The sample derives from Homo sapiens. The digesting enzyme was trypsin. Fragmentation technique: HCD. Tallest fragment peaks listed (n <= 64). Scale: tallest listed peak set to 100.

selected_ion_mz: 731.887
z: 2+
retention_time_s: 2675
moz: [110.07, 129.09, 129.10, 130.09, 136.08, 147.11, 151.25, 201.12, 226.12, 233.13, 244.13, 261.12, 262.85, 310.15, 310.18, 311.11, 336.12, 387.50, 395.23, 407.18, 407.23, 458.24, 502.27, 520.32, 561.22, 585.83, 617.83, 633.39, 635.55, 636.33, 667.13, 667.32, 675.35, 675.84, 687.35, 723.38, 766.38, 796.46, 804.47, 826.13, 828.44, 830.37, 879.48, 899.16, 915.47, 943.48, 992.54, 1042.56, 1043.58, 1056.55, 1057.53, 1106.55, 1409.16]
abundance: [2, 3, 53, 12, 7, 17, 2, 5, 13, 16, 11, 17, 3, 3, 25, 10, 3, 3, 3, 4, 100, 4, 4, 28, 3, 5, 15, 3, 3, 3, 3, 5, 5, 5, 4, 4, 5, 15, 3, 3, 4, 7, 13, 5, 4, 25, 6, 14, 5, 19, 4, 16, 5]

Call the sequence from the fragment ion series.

Taking the precursor at m/z 731.887 with its charge of 2+, we get a neutral mass of 1461.759 Da.

Start at 19.018 (water plus a proton) and follow the y series from the C-terminus:
y1 147.11: +128.09 = K
y2 310.18: +163.07 = Y
y3 407.23: +97.05 = P
y5 633.39: +226.16 = possibly L/I + L/I
y6 796.46: +163.07 = Y
y7 943.48: +147.02 = M(+15.99)
y8 1106.55: +163.07 = Y
Difference between MH+ and the last y ion: 356.22 = an unread stretch

In the b series, reading runs from the N-terminus and begins at a proton (1.007):
b(n) 667.32: +666.31 = an unread stretch
b(n) 830.37: +163.05 = Y
b(n) 1056.55: +226.18 = possibly L/I + L/I
Subtract the last b ion from the whole peptide (MH+, less water): 388.21 = an unread stretch

Sequence with mass gaps: [356.22 Da]YM[Oxidation]Y[226.18 Da]PYK.

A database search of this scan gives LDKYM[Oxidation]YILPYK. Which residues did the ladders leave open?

LDK weighs 356.206, for the gap of 356.22.
IL weighs 226.168, for the gap of 226.18.
Its calculated mass is 1461.758 Da, and the precursor gives 1461.759.

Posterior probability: 99%
Peaks accounted for: {"y_3": 407.23, "y_1-H2O": 129.10, "y_7": 943.48, "y_2": 310.18, "b_8": 1056.55, "y_1": 147.11, "int PY": 261.12, "y_8": 1106.55, "int PY-CO": 233.13, "y_9^2": 617.83, "y_6": 796.46, "y_8-CH4SO": 1042.56, "y_1-NH3": 130.09, "int DK": 244.13, "int YM[Oxidation]": 311.11, "immonium Y": 136.08, "b_6": 830.37, "y_10^2": 675.35, "b_6-CH4SO": 766.38, "a_2": 201.12, "b_5": 667.32, "prec-NH3^2": 723.38, "b_4-H2O": 502.27, "b_6-NH3^2": 407.18, "y_5": 633.39}